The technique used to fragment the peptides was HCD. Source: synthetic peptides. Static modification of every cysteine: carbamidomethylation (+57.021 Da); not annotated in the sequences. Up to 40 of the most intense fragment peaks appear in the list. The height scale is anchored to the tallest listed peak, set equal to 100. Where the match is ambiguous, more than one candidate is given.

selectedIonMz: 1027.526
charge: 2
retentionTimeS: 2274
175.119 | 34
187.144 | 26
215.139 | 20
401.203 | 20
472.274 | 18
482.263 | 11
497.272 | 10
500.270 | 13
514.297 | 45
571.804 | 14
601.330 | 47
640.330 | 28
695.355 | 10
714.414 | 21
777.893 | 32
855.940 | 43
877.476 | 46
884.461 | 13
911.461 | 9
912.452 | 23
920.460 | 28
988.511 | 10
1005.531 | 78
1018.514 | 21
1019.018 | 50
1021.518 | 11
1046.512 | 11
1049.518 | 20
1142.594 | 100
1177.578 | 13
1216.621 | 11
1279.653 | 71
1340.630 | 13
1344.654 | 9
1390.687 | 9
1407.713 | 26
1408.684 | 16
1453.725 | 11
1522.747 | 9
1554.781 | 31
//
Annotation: 175.12 is y1, 187.14 is a2, 215.14 is b2, 401.20 is b4, 472.27 is a5, 482.26 is b5-H2O, 497.27 is y4-NH3, 500.27 is b5, 514.30 is y4, 571.80 is y9++, 601.33 is y5, 640.33 is y10++, 695.36 is y11-H2O++, 714.41 is y6, 777.89 is y12++, 855.94 is y14++, 877.48 is y7, 884.46 is a8, 911.46 is y15-H2O++, 912.45 is b8, 920.46 is y15++, 988.51 is y8-NH3, 1005.53 is y8, 1018.51 is p-H2O++, 1019.02 is p-NH3++, 1021.52 is a9, 1049.52 is b9, 1142.59 is y9, 1177.58 is b10, 1279.65 is y10, 1340.63 is b11, 1390.69 is y11-NH3, 1407.71 is y11, 1453.73 is b12, 1522.75 is b13-H2O, 1554.78 is y12
Sequence: TLEGVFQHHQYLSPLER (very high)
PTMs: none
Intensity explained: 95%
Stretches of unproven order: T1-L2, P14-E16